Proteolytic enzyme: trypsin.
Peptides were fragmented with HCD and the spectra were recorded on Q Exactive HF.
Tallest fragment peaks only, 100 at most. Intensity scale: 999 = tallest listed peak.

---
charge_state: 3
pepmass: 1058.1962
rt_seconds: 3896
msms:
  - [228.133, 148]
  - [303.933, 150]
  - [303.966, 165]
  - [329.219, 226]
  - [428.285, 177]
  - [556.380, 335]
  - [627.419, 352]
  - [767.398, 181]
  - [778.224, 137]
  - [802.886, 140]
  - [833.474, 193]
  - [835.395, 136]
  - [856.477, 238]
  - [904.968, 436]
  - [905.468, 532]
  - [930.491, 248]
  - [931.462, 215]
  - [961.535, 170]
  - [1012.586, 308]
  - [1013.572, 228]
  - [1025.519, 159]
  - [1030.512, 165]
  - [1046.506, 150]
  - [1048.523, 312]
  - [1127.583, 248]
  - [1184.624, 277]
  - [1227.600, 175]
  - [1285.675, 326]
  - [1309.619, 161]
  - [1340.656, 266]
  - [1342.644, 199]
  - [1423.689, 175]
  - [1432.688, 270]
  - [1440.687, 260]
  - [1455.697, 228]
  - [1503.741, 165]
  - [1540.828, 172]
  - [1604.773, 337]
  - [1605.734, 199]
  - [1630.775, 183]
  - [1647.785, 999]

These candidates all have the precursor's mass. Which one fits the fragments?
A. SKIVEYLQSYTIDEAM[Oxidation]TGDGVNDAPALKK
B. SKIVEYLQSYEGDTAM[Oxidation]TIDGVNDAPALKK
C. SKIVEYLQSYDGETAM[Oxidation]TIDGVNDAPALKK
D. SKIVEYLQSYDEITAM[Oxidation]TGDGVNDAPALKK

The peptide is SKIVEYLQSYDEITAM[Oxidation]TGDGVNDAPALKK (D). Count of matched b and y ions: 13 for A, 10 for B, 9 for C and 16 for D.

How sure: very strong
Fragment matches: 329.219 b_3 | 428.285 b_4 | 556.380 y_5 | 627.419 y_6 | 802.886 y_16++ | 833.474 b_7 | 856.477 y_8 | 961.535 b_8 | 1012.586 y_10 | 1127.583 y_11 | 1184.624 y_12 | 1285.675 y_13 | 1309.619 b_11-NH3 | 1432.688 y_14 | 1440.687 b_27-H2O++ | 1455.697 b_12 | 1503.741 y_15 | 1604.773 y_16